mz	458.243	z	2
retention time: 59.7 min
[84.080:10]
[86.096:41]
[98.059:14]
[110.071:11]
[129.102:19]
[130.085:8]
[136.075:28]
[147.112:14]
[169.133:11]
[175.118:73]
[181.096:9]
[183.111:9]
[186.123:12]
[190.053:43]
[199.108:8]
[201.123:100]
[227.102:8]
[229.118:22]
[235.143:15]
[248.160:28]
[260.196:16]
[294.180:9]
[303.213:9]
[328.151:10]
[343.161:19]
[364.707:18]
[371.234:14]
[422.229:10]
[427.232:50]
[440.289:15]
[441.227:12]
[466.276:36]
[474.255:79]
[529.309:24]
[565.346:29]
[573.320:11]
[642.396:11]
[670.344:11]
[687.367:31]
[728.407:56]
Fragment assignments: K-NH3 immonium at 84.080; L/I immonium at 86.096; y1-H2O at 129.102; y1-NH3 at 130.085; y1 at 147.112; a2 at 201.123; b2 at 229.118; y2 at 248.160; int. PET at 328.151; b3 at 343.161; y4 at 474.255; y5 at 573.320; y6-NH3 at 670.344; y6 at 687.367
Plausible peptides:
1. DLNVPETK	0.99
Modifications: none
Calculated monoisotopic mass: 914.4709 Da
Share of listed intensity explained: 42%
Order taken from the database: D1-L2, P5-E6

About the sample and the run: The protein sample was treated with trypsin for digestion. The peptide ions were fragmented by HCD.